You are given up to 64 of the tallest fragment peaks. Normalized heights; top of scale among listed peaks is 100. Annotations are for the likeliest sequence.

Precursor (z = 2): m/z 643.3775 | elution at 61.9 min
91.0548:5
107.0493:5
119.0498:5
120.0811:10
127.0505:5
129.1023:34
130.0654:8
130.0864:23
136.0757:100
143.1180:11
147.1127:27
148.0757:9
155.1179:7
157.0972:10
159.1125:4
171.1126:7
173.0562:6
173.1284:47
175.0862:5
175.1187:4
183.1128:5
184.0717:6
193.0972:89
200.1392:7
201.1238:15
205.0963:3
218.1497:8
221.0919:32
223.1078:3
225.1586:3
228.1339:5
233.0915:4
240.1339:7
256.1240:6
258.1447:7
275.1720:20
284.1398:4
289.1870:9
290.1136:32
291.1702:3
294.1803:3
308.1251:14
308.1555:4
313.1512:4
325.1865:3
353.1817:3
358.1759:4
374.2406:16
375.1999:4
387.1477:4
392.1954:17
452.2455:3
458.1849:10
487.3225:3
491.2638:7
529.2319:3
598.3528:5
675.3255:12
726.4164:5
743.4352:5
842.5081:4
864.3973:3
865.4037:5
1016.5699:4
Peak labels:
129.1023	a2
147.1127	y1
130.0864	y1-NH3
275.1720	y3
374.2406	y4
201.1238	y2-NH3
157.0972	b2
218.1497	y2
200.1392	y2-H2O
258.1447	y3-NH3
228.1339	int VGA
743.4352	y7
726.4164	y7-NH3
598.3528	y6-NH3
1016.5699	y10
842.5081	y8
487.3225	y5
Sequences that fit:
1) VGISSVQQIVGAK, 0.99
PTMs: none; Molecular formula: C56H100N16O18; Calculated mass: 1284.7402 Da; Precursor mass error: +0.2 ppm; From protein: Restriction endonuclease family protein (BG04_5700, A0A0B6AY18); Location: 121-133; Order not fixed by the main ion series: V1-G2

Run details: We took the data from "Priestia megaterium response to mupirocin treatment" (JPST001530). Sample: Priestia megaterium NBRC 15308 = ATCC 14581. The sample: strain: NBRC 15308 (ATCC 14581). Peptides were produced with trypsin as the protease. Spectra were acquired on Q Exactive.